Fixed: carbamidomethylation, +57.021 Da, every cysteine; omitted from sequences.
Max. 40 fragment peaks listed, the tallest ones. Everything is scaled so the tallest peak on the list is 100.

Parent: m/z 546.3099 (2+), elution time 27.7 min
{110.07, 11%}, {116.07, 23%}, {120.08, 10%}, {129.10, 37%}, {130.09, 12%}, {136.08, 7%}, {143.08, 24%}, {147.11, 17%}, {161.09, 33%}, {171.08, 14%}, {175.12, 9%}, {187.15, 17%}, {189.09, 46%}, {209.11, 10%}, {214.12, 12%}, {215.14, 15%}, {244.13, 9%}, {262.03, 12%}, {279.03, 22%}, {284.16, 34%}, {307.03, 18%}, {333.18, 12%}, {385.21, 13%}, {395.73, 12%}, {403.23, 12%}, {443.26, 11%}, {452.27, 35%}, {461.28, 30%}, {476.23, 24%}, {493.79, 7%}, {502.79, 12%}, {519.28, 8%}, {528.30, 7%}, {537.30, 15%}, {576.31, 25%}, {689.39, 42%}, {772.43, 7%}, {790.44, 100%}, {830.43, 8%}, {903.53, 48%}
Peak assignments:
147.11	y1+
333.18	y3+
461.28	y4+
576.31	y5+
689.39	y6+
790.44	y7+
395.73	y7++
903.53	y8+
452.27	y8++
502.79	y9++
189.09	b2+
403.23	b4+
129.10	y1-H2O+
130.09	y1-NH3+
443.26	y4-H2O+
772.43	y7-H2O+
493.79	y9-H2O++
171.08	b2-H2O+
284.16	b3-H2O+
385.21	b4-H2O+
161.09	a2+
537.30	precursor-H2O++
187.15	TL-CO internal
215.14	TL internal
244.13	DK internal
Candidates: {"STLTIDKGEK": "99%"}
Mods: none; Molecular formula: C46H82N12O18; Calculated monoisotopic mass: 1090.5870 Da; Error: +16.7 ppm; Explained intensity: 75%; Residues whose order the peaks leave open: G8-E9

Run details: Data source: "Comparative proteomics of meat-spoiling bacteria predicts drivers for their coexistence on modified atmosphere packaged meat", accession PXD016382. Recorded for this sample: material: bacterial cells; medium: meat simulation medium; time: exponential growth phase. The proteins had been digested by trypsin. Which instrument and fragmentation? Q Exactive HF-X and HCD.